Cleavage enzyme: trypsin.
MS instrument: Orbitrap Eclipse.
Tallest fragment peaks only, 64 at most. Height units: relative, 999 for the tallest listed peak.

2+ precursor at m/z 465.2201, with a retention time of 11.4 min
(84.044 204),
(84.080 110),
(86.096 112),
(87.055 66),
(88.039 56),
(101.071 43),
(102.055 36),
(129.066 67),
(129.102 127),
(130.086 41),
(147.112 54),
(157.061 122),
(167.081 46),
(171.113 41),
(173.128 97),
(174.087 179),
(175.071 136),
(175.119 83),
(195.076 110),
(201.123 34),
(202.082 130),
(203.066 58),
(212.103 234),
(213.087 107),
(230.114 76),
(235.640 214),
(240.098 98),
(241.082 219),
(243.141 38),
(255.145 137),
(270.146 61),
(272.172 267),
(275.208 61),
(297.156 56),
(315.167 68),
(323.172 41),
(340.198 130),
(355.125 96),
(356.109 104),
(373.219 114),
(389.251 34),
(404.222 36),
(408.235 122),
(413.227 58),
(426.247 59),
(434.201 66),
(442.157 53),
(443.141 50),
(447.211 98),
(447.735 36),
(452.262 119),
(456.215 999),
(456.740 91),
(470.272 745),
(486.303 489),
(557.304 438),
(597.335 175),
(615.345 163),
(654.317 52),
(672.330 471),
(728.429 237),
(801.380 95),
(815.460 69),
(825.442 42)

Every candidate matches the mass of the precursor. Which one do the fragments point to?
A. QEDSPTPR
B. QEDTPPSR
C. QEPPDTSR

A. Per candidate, the matched b and y ions number 8 for A, 4 for B and 3 for C.

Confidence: confident, 99%
Fragment ions: imm. E-H2O = 84.044, imm. D = 88.039, a1 = 101.071, imm. E = 102.055, internal-DS-CO = 175.071, y1 = 175.119, internal-DS = 203.066, a2 = 230.114, y4²⁺ = 235.640, b2-H2O = 240.098, b2-NH3 = 241.082, y2-NH3 = 255.145, y2 = 272.172, b3-H2O = 355.125, b3-NH3 = 356.109, y3 = 373.219, b4-H2O = 442.157, b4-NH3 = 443.141, y4-H2O = 452.262, prec-H2O²⁺ = 456.215, y4 = 470.272, y5 = 557.304, y6-H2O = 654.317, y6 = 672.330, y7 = 801.380